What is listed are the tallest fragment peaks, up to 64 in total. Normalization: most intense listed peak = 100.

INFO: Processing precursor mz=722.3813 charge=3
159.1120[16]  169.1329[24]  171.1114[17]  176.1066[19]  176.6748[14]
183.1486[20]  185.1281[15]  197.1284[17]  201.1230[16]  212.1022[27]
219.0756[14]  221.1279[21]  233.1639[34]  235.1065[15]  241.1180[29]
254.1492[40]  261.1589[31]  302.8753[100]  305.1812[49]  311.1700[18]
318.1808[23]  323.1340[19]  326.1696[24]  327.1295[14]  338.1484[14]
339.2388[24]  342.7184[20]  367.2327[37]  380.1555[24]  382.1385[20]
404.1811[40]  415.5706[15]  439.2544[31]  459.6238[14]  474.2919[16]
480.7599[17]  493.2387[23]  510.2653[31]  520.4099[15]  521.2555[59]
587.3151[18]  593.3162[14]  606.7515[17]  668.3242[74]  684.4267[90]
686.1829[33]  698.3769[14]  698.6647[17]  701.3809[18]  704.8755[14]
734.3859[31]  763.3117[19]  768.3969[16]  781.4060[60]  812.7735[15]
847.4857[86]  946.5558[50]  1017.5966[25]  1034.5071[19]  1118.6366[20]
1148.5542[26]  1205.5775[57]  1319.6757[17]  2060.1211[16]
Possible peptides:
1) IFGYPVGIIGNN[Ammonia-loss]GVLFSESAK (weak)
2) IFGYPVGIIGN[Ammonia-loss]NGVLFSESAK (very weak)
Too few site-determining ions to place the modification firmly.
Observed mass: 2164.122 Da
Fragment assignments under the best match:
201.1230	y(2)-NH3
233.1639	a(2)
254.1492	int PVG
261.1589	b(2)
305.1812	y(3)
318.1808	b(3)
367.2327	int PVGI
521.2555	y(5)
668.3242	y(6)
734.3859	b(7)
781.4060	y(7)
1034.5071	y(10)
1148.5542	y(11)
1205.5775	y(12)

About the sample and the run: The sample material stems from Mus musculus. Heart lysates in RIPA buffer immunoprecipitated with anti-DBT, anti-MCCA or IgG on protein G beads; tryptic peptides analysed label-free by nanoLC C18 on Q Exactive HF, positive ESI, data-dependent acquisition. Sample conditions: treatment: anti-MCCA antibody pull-down. Protein cleavage by trypsin. Fragmentation was carried out by HCD.